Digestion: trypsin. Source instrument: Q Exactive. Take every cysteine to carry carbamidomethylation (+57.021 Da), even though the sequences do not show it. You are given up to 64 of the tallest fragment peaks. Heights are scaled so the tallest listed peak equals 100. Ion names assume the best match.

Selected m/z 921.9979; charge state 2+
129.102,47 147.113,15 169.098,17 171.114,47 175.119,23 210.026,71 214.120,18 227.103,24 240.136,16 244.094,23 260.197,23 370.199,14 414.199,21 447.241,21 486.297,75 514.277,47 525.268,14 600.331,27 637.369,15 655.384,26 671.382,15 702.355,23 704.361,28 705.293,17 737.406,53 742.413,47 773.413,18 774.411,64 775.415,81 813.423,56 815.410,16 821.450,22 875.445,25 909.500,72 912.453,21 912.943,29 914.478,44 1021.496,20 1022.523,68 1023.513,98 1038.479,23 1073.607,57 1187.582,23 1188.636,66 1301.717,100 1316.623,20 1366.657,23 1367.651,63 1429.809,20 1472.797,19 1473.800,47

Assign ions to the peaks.
147.113 (y1 +K) | 260.197 (y2 +L) | 486.297 (y4 +PE) | 600.331 (y5 +N) | 671.382 (y6 +A) | 742.413 (y7 +A) | 1073.607 (y10 +AFI) | 1188.636 (y11 +D) | 1301.717 (y12 +L) | 1429.809 (y13 +K) | 171.114 (b2 +VA) | 414.199 (b4 +DQ) | 655.384 (b6 +KL) | 129.102 (y1-H2O) | 525.268 (b5-NH3) | 637.369 (b6-H2O)

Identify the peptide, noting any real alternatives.
* VADQKLDAFIAANPELK 99%